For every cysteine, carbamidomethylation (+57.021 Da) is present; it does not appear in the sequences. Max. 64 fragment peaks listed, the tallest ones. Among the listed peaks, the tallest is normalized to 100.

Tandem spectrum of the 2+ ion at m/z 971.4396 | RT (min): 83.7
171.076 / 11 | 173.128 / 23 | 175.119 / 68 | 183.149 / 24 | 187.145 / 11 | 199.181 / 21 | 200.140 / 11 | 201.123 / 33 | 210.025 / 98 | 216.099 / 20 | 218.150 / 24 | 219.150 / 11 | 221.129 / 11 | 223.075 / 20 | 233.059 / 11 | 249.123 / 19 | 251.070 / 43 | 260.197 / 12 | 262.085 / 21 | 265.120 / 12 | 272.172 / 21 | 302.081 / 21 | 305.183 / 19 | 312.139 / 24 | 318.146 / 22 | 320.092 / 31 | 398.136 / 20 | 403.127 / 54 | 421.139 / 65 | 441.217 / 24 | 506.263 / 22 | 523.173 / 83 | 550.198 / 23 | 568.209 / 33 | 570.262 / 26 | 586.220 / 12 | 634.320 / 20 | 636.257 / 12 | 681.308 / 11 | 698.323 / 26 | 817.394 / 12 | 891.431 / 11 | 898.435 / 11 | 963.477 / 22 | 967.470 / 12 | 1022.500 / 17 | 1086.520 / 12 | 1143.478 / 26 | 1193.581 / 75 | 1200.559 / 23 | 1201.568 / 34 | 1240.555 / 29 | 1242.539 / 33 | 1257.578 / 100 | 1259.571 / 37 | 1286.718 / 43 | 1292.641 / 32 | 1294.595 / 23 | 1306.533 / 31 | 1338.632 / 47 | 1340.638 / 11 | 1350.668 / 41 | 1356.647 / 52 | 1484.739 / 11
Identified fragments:
1257.578  y11
1193.581  y11-64
421.139  b4-18
1356.647  y12
1338.632  y12-18
251.070  b2
568.209  b5-18
320.092  b3-18
1240.555  y11-17
698.323  y5
570.262  y4
441.217  y3
1200.559  y10
506.263  y4-64
223.075  a2
634.320  y5-64
1086.520  y9
586.220  b5
233.059  b2-18
898.435  y7
Leading candidate: M(diox)SSTFVGNSTSIQEM(ox)FK, 85%
Modified residues: dioxidation on M1 and oxidation on M15
Molecular formula: C81H128N20O31S2
Theoretical neutral mass: 1940.8496 Da
Intensity explained: 38%
Bonds covered: 9 of 16
From protein: Tubulin beta chain (A1YZ12)
Residues the ladder does not order: M1-S2, S3-F5, S9-T10, S11-I12, M15-K17

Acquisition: The digestion used trypsin. Measurements were performed with Q Exactive as the instrument.